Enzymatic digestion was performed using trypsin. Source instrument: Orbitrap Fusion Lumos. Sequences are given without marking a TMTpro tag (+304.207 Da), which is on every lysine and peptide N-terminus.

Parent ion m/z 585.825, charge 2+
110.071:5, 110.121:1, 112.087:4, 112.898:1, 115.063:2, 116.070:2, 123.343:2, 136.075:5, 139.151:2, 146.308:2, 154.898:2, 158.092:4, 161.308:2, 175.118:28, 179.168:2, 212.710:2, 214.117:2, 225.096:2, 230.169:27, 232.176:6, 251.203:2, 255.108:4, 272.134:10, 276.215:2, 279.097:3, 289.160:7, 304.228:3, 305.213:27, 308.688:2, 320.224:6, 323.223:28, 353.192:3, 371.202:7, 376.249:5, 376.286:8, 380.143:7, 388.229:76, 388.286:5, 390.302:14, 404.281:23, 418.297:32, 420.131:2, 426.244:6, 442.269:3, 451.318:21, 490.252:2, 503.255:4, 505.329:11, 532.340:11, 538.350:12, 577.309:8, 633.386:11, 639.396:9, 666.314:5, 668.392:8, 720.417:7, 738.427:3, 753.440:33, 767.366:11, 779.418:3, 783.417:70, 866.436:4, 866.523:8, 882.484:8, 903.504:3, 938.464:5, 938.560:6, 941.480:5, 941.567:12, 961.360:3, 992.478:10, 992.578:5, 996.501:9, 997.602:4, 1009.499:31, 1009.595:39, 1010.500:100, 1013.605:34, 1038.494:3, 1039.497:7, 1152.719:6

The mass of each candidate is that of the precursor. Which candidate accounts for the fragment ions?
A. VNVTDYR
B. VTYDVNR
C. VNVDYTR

Choose B, VTYDVNR. Tally of matched b and y ions: 3 for A, 11 for B and 3 for C.

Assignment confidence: secure
Ion assignments: 112.087 (immonium R-NH3), 136.075 (immonium Y), 158.092 (y1-NH3), 175.118 (y1), 272.134 (y2-NH3), 289.160 (y2), 305.213 (tag ion), 371.202 (y3-NH3), 376.286 (a1), 380.143 (TYD internal), 388.229 (y3), 404.281 (b1), 503.255 (y4), 505.329 (b2), 577.309 (prec-NH3^2), 666.314 (y5), 668.392 (b3), 767.366 (y6), 783.417 (b4), 882.484 (b5)